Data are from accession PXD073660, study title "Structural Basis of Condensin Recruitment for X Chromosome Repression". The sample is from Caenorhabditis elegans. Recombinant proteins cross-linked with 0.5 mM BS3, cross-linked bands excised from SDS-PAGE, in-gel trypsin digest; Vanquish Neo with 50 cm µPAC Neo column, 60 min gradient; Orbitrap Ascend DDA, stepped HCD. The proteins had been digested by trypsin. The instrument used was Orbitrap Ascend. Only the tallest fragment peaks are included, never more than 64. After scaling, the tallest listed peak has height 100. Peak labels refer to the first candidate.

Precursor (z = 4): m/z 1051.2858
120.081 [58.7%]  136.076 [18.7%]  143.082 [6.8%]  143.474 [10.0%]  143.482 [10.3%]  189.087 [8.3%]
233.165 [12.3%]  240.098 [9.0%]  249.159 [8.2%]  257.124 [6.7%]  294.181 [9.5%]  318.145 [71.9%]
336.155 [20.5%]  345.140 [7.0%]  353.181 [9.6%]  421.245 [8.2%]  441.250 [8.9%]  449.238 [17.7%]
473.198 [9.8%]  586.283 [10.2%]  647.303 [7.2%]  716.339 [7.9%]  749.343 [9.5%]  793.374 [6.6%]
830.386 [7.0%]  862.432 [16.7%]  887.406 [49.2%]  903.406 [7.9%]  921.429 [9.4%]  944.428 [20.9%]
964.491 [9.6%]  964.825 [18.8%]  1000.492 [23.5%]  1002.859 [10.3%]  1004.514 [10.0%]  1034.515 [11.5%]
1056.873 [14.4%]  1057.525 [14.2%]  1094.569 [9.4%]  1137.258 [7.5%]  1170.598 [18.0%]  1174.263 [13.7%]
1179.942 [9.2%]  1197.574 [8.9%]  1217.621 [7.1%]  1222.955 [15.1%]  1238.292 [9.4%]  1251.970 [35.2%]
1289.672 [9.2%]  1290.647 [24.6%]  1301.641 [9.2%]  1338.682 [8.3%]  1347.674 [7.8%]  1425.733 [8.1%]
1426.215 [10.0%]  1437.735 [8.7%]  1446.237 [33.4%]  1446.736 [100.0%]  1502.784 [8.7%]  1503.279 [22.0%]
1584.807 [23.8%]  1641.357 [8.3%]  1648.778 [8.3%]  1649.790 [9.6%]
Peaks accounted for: 294.181 y2 | 441.250 y3 | 716.339 y6 | 830.386 y7 | 887.406 y8 | 1000.492 y9 | 1170.598 y11 | 1301.641 y12 | 1648.778 y15 | 1347.674 y24^2+ | 1446.736 y26^2+ | 964.825 y26^3+ | 1503.279 y27^2+ | 1584.807 y28^2+ | 1056.873 y28^3+ | 1641.357 y29^2+ | 1094.569 y29^3+ | 1137.258 y30^3+ | 1179.942 y31^3+ | 1222.955 y32^3+ | 1251.970 y33^3+ | 1289.672 y34^3+ | 1338.682 y35^3+ | 189.087 b2 | 336.155 b3 | 449.238 b4 | 793.374 b7 | 921.429 b8 | 1034.515 b9 | 1197.574 b10 | 1437.735 y26-H2O^2+ | 318.145 b3-H2O | 647.303 b6-H2O | 903.406 b8-H2O | 421.245 a4 | 257.124 internal-QQ | 345.140 internal-SEQ | 473.198 internal-SEQQ | 120.081 imm F | 136.076 imm Y | 1649.790 y15 M+1
Best hit: STFLSEQQLYLPTLGIENK(cm)PHVAFEMGLLGNSGMFFK
Chance of being right: 35%
Other possibilities: other 65%